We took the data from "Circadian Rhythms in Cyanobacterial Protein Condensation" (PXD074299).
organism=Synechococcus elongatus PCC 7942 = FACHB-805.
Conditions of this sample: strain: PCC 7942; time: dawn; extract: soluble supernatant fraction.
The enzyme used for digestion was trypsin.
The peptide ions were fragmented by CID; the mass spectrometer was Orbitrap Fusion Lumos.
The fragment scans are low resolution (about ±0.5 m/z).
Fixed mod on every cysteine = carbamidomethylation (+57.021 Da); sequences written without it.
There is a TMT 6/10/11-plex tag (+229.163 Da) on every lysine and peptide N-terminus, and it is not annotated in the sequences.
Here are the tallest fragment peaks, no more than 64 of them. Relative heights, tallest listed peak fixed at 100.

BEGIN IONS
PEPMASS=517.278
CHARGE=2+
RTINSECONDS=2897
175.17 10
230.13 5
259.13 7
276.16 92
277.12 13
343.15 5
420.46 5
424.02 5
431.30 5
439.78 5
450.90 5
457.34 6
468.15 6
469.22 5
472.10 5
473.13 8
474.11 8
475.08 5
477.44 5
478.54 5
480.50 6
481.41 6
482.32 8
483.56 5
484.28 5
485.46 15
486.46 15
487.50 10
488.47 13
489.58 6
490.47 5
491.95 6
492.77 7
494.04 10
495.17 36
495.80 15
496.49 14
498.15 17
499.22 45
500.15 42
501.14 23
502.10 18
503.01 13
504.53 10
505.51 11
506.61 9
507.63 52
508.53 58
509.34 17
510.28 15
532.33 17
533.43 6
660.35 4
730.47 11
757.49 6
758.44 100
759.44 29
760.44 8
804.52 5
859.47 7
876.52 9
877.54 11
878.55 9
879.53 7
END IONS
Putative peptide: SGGTPETR (very strong)
Monoisotopic mass: 1032.5403 Da
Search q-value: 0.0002
From protein: Glucose-6-phosphate isomerase (pgi, Q31LL0)
Residues: 178-185
Precursor neutral mass: 1032.541 Da
Peak labels:
175.17 y1
276.16 y2
660.35 y6
431.30 b3
532.33 b4
758.44 b6
859.47 b7
259.13 y2-NH3
484.28 y4-H2O
508.53 parent-H2O++
533.43 b4 13C
759.44 b6 13C